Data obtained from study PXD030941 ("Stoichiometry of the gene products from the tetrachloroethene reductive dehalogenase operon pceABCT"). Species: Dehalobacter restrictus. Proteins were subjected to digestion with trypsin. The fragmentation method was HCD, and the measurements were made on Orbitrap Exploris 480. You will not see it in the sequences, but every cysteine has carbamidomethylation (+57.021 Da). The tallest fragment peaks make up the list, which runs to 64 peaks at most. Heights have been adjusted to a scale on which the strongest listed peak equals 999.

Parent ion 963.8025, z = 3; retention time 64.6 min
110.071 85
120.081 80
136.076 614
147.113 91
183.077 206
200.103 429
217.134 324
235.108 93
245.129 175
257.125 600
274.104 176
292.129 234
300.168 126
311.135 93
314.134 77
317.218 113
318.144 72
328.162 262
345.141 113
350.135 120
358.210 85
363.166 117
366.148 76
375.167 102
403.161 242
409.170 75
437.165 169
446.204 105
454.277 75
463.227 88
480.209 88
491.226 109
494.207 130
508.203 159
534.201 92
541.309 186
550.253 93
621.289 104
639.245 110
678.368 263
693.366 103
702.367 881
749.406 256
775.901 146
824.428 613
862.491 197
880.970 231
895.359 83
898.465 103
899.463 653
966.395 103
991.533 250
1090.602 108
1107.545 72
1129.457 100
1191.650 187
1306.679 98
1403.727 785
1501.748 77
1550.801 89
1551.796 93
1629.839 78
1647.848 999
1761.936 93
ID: AQGAYMASDAYLPFPDTVELAHSHGIK (99%)
Modifications: none | Chemical formula: C130H193N33O40S | Error: +1.8 ppm | Matched intensity: 81% | Bond coverage: 21 of 26 | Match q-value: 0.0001
Identified fragments:
- H immonium, 110.071
- F immonium, 120.081
- Y immonium, 136.076
- y1+, 147.113
- b2-NH3+, 183.077
- b2+, 200.103
- int. PF-CO, 217.134
- int. AY, 235.108
- int. PF, 245.129
- b3+, 257.125
- int. ASD, 274.104
- int. GAY, 292.129
- a4+, 300.168
- b4-NH3+, 311.135
- int. PDT, 314.134
- y3+, 317.218
- b4+, 328.162
- int. ASDA, 345.141
- int. DAY, 350.135
- int. LPF, 358.210
- int. AYM, 366.148
- int. SDAY, 437.165
- y4+, 454.277
- a5+, 463.227
- b5+, 491.226
- y5+, 541.309
- y6+, 678.368
- y13-H2O++, 693.366
- y13++, 702.367
- y7+, 749.406
- y14++, 775.901
- y15++, 824.428
- y8+, 862.491
- y16++, 880.970
- b9+, 895.359
- b10+, 966.395
- y9+, 991.533
- y10+, 1090.602
- b11+, 1129.457
- y11+, 1191.650
- y12+, 1306.679
- y13+, 1403.727
- y14+, 1550.801
- y14+ 13C, 1551.796
- y15-H2O+, 1629.839
- y15+, 1647.848